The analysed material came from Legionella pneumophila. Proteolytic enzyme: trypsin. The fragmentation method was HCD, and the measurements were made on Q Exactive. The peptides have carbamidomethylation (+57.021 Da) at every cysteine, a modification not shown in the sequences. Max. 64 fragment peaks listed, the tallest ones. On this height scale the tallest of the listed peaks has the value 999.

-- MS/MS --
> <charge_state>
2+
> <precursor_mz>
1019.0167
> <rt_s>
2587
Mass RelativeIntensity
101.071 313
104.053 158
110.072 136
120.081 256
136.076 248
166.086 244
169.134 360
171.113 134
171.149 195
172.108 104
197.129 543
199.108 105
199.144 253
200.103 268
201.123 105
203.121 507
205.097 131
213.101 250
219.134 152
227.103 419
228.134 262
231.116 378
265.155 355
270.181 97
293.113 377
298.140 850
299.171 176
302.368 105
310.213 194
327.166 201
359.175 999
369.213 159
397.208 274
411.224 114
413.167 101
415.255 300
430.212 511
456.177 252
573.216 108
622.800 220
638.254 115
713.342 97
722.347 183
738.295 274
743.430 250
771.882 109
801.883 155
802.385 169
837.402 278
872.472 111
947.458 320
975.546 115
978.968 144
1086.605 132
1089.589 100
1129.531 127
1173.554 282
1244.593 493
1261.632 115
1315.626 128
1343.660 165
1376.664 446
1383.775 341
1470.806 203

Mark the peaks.
166.086 = y(1) | 265.155 = y(2) | 231.116 = b(2) | 359.175 = b(3) | 430.212 = b(4) | 975.546 = b(9) | 1089.589 = b(10) | 1261.632 = b(12) | 1376.664 = b(13) | 801.883 = b(15) 2+ | 837.402 = b(16) 2+ | 203.121 = a(2) | 270.181 = int. AVV | 298.140 = int. PEA | 299.171 = int. VQA | 310.213 = int. PVI | 397.208 = int. PEAV | 413.167 = int. DPEA | 101.071 = imm. Q | 104.053 = imm. M | 110.072 = imm. H | 120.081 = imm. F | 802.385 = b(15) 2+ isotope

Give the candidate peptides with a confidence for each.
MVQAPVIHVNGDDPEAVVF (very likely, 90%)

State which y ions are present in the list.
y1 and y2.

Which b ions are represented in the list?
b2, b3, b4, b9, b10, b12, b13, b15 and b16.